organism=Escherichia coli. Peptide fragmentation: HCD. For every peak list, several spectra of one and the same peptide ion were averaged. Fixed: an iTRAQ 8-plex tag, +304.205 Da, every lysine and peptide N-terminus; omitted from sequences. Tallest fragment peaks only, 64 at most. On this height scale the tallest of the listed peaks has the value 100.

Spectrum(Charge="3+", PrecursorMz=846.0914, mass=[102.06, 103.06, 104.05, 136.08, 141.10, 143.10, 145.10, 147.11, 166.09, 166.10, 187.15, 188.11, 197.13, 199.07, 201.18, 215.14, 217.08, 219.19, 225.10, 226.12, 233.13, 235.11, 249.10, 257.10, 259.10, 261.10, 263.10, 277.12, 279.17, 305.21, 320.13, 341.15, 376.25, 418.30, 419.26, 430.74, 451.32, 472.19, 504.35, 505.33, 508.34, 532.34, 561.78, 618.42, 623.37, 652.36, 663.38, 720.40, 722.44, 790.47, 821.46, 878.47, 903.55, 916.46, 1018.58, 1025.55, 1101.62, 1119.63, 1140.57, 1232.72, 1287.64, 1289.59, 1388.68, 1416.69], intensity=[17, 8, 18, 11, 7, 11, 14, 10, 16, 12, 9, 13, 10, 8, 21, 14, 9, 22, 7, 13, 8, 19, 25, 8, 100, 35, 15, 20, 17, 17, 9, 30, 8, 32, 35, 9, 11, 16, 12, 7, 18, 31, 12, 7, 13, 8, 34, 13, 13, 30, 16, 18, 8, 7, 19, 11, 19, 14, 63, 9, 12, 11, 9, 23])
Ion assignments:
  419.26 b1
  532.34 b2
  663.38 b3
  720.40 b4
  821.46 b5
  878.47 b6
  1025.55 b7
  1140.57 b8
  1287.64 b9
  1416.69 b10
  504.35 a2
  1388.68 a10
  320.13 internal-GFD
  102.06 Imm-E
  104.05 Imm-M
  136.08 Imm-Y
  305.21 intact tag
Plausible peptides:
* NIMGTGFDFELFVHTGAGRY (confidence 99%)
PTMs: only the fixed ones; Explained intensity: 32%; Backbone bonds with an ion: 10 of 19